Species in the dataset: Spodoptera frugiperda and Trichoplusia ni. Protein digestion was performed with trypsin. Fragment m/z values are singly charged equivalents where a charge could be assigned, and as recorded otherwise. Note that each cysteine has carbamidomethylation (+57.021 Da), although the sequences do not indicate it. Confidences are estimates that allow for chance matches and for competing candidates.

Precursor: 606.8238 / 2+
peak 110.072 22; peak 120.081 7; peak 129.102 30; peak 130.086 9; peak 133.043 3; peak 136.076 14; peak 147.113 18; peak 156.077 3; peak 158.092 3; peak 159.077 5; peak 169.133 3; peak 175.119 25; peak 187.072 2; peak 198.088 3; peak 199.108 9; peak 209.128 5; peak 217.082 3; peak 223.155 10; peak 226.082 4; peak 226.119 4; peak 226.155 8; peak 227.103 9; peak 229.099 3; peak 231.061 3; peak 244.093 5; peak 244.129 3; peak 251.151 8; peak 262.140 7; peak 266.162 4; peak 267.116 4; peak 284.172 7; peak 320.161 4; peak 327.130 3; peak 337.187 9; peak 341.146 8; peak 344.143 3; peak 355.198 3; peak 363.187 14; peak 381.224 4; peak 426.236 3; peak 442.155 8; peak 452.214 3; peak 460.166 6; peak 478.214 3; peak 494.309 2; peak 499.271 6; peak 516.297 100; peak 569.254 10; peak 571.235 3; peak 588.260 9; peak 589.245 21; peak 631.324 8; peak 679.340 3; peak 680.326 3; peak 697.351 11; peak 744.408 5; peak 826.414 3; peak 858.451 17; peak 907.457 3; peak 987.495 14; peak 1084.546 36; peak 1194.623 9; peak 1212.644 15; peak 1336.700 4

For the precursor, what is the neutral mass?
1211.633 Da, i.e. (m/z − 1.00728) × 2.

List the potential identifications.
KPENIDPMLR 0.99

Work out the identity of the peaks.
158.092 (y1-NH3), 175.119 (y1), 199.108 (int. PE-CO), 209.128 (b2-NH3), 226.082 (int. EN-H2O), 226.155 (b2), 227.103 (int. PE), 229.099 (int. PM), 244.093 (int. EN), 337.187 (b3-H2O), 341.146 (int. PEN), 355.198 (b3), 452.214 (b4-NH3), 499.271 (y4-NH3), 516.297 (y4), 569.254 (int. PENID), 631.324 (y5), 679.340 (b6-H2O), 680.326 (b6-NH3), 697.351 (b6), 744.408 (y6), 858.451 (y7), 987.495 (y8), 1084.546 (y9), 1212.644 (precursor)

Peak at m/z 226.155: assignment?
m/z: 226.155 | Ion: b2 | Description: the first 2 residues (KP), charge 1+

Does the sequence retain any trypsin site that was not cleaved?
No site was missed.